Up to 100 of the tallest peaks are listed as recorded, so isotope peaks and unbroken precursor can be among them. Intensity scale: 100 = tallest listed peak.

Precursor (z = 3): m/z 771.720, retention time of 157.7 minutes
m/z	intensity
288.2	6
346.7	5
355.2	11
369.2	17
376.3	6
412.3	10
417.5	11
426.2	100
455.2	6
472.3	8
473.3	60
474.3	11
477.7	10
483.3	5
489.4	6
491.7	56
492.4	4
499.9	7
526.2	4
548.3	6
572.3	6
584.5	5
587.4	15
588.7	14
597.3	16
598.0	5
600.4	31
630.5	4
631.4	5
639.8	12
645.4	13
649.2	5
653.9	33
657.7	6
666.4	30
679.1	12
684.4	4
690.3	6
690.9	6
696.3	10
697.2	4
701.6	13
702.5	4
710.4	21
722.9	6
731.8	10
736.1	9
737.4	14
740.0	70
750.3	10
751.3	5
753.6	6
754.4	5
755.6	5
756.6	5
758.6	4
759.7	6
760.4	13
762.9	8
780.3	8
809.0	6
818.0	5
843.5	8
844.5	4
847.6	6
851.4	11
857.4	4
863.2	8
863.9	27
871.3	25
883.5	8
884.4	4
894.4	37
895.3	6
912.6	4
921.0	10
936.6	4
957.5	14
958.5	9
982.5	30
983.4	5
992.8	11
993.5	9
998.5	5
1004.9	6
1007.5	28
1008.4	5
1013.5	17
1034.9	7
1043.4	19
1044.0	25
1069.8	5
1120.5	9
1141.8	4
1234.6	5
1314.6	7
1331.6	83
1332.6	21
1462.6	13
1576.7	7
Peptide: (+229.16)-GANQHNMPNLINTMMELR
Conf.: 0.99
Chemical formula: C93[13C]4H162N29[15N]O29S3
Share of listed intensity explained: 51%
Bonds covered: 13 of 17
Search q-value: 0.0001
Protein match: Chromodomain-helicase-DNA-binding protein 6 (CHD6, Q8TD26)
Location: 725-742
Taxon: Homo sapiens
Residues the ladder does not order: G1-N3, M15-E16, L17-R18
Marked peaks: b(6) 2+ (426.2), y(11) (1331.6), b(7) 2+ (491.7), y(7) (894.4), b(10) 2+ (653.9), b(4) (600.4), y(11) 2+ (666.4), b(7) (982.5), y(8) (1007.5), b(11) 2+ (710.4), y(11) isotope (1332.6), b(5) 2+ (369.2), b(16) 2+ (1013.5), b(9) 2+ (597.3), b(5) (737.4), y(12) (1462.6), b(11)-H2O 2+ (701.6), b(6) (851.4), y(12) 2+ (731.8), y(9) (1120.5), b(3) (472.3), y(6) (780.3), b(14) 2+ (883.5), y(11)-NH3 (1314.6), y(13) (1576.7), y(7) isotope (895.3), y(4) (548.3), b(3)-NH3 (455.2), y(12)-H2O 2+ (722.9), y(2) (288.2), y(10) (1234.6), y(8) isotope (1008.4), b(13) 2+ (818.0), b(7) isotope (983.4), y(14) 2+ (857.4)

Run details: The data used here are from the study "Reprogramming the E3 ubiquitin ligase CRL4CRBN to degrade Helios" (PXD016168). Sample species: Homo sapiens. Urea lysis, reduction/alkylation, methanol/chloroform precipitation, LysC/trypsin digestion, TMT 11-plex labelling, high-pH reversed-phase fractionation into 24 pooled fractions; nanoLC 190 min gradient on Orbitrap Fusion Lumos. Digestion: trypsin. Instrument: Orbitrap Fusion Lumos; fragmentation: CID. Fragment m/z values are accurate only to about 0.5.